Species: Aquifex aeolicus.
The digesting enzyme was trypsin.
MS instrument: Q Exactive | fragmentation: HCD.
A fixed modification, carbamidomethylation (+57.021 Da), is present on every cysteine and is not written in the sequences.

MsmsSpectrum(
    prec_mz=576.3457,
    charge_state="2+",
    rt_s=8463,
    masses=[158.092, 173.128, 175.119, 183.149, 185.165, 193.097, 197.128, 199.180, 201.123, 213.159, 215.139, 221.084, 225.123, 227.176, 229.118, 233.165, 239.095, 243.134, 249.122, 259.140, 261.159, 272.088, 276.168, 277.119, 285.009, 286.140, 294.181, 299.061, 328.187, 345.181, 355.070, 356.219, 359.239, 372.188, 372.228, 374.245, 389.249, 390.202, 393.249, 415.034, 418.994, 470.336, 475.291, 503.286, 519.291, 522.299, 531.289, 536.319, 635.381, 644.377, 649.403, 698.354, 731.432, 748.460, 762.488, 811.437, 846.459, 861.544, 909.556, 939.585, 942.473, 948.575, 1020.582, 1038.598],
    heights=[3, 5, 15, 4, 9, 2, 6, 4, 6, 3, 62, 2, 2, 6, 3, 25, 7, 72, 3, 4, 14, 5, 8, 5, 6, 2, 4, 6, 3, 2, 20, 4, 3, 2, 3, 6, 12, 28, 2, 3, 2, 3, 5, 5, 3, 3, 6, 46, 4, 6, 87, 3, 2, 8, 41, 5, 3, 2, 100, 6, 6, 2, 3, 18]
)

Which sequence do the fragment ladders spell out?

For precursor m/z 576.3457 and charge 2+: neutral mass 1150.677 Da.

Starting from water plus a proton (19.018), the y series reads from the C-terminus:
y1 175.119: +156.101 = R
y2 276.168: +101.049 = T
y3 389.249: +113.081 = L/I
y4 536.319: +147.070 = F
y5 649.403: +113.084 = L/I
y6 762.488: +113.085 = L/I
y7 909.556: +147.068 = F
y8 1038.598: +129.042 = E
MH+ - last y ion: 113.09 = L/I

b ions read from the N-terminal end; the starting point is a proton (1.007):
b2 243.134: +242.127 = tentatively E + L/I, or K + N, order unknown
b3 390.202: +147.068 = F
b4 503.286: +113.084 = L/I

The peptide LEFILFLTR is the match, with a theoretical mass of 1150.675 Da. The ladders do not distinguish L from I.

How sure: 99%
Annotation: 158.092 -> y1-NH3, 175.119 -> y1, 199.180 -> int IL-CO, 215.139 -> a2, 225.123 -> b2-H2O, 227.176 -> int IL, 233.165 -> int FI-CO, 243.134 -> b2, 249.122 -> int EF-CO, 259.140 -> y2-NH3, 261.159 -> int FI, 276.168 -> y2, 277.119 -> int EF, 372.188 -> b3-H2O, 372.228 -> y3-NH3, 374.245 -> int FIL, 389.249 -> y3, 390.202 -> b3, 475.291 -> a4, 503.286 -> b4, 519.291 -> y4-NH3, 536.319 -> y4, 649.403 -> y5, 762.488 -> y6, 909.556 -> y7, 1020.582 -> y8-H2O, 1038.598 -> y8